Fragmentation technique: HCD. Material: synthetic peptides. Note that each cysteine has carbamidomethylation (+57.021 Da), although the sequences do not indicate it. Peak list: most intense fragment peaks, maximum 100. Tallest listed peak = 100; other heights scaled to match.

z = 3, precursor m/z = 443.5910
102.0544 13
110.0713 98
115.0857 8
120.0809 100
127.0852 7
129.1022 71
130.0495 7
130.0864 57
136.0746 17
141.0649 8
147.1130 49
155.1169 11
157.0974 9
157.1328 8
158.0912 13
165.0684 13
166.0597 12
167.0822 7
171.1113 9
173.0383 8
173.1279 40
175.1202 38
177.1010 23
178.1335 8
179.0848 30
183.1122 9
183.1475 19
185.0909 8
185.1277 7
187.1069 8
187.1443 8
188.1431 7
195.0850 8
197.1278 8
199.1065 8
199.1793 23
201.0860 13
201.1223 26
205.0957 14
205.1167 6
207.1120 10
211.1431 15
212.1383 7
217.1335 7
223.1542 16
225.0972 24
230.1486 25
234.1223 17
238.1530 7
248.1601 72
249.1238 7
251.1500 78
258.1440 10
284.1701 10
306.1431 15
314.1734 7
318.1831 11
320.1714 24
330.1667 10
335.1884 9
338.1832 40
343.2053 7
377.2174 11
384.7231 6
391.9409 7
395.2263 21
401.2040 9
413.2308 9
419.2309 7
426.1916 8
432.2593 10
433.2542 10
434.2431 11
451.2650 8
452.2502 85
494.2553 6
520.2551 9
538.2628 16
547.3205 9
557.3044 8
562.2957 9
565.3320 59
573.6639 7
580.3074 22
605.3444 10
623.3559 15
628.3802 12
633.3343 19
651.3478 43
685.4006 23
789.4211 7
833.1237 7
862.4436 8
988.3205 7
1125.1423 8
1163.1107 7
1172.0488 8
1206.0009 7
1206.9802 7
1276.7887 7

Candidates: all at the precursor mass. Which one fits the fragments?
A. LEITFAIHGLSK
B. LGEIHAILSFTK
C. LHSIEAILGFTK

C, LHSIEAILGFTK. The number of matched b and y ions is 1 for A, 4 for B and 10 for C.

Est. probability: 99%
Explained peaks:
imm. F	120.0809
imm. H	110.0713
y4	452.2502
b2	251.1500
y2	248.1601
y1-H2O	129.1022
y5	565.3320
y1-NH3	130.0864
y1	147.1130
b6	651.3478
b3	338.1832
int(SI-CO)	173.1279
int(SI)	201.1223
y2-H2O	230.1486
b3-H2O	320.1714
int(HS)	225.0972
int(GF-CO)	177.1010
b5	580.3074
y3	395.2263
b6-H2O	633.3343
a2	223.1542
int(GFT)	306.1431
int(GF)	205.0957
imm. E	102.0544
int(EA)	201.0860
y3-H2O	377.2174
int(LGF)	318.1831
y4-H2O	434.2431
int(SIE)	330.1667
b4-H2O	433.2542
int(SIEA)	401.2040
y5-H2O	547.3205
int(SI-H2O)	183.1122
b5-H2O	562.2957
int(LG)	171.1113
int(AI-CO)	157.1328
b4	451.2650
b4-H2O(2+)	217.1335
int(AI)	185.1277
int(LGFT)	419.2309
int(FT)	249.1238
int(IEA)	314.1734